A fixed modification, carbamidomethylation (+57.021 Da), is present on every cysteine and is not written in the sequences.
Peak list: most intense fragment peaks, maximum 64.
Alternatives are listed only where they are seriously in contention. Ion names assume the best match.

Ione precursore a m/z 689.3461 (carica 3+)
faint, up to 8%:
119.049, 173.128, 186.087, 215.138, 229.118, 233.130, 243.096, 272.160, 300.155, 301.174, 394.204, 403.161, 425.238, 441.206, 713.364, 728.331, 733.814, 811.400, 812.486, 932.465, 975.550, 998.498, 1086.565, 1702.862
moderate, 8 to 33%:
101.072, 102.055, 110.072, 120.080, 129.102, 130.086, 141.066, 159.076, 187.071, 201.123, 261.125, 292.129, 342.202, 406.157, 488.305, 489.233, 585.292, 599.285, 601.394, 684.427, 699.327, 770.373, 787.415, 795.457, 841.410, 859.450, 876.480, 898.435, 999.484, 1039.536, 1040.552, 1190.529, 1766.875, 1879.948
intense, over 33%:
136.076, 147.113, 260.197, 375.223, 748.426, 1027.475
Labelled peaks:
147.11: y1
260.20: y2
375.22: y3
488.31: y4
601.39: y5
748.43: y6
876.48: y7
1039.54: y8
1766.88: y14
1879.95: y15
187.07: b2
300.16: b3
585.29: b5
713.36: b6
770.37: b7
898.44: b8
1027.48: b9
1190.53: b10
129.10: y1-H2O
130.09: y1-NH3
684.43: y6-CH4SO
812.49: y7-CH4SO
859.45: y7-NH3
975.55: y8-CH4SO
1702.86: y14-CH4SO
441.21: b8-NH3^2+
159.08: a2
272.16: a3
999.48: a9
186.09: int. QG
201.12: int. DL-CO
229.12: int. DL
233.13: int. M(ox)L-CO
261.13: int. M(ox)L
292.13: int. YQ
342.20: int. LLD
489.23: int. M(ox)LLD
101.07: imm(Q)
102.06: imm(E)
136.08: imm(Y)
Sequence: ADLERQGQEYQM(ox)LLDIK
ID confidence: 0.99
Elemental formula: C88H144N24O31S
Share of listed intensity explained: 78%

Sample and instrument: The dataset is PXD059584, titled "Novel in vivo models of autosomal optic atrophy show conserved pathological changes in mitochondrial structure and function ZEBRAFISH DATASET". In terms of species, the sample is from Danio rerio. Sample conditions: material: larval heads. Peptides were produced with trypsin as the protease. Data acquired on Q Exactive. The peak lists were processed by MaxQuant, which moves fragments of known charge to their 1+ m/z.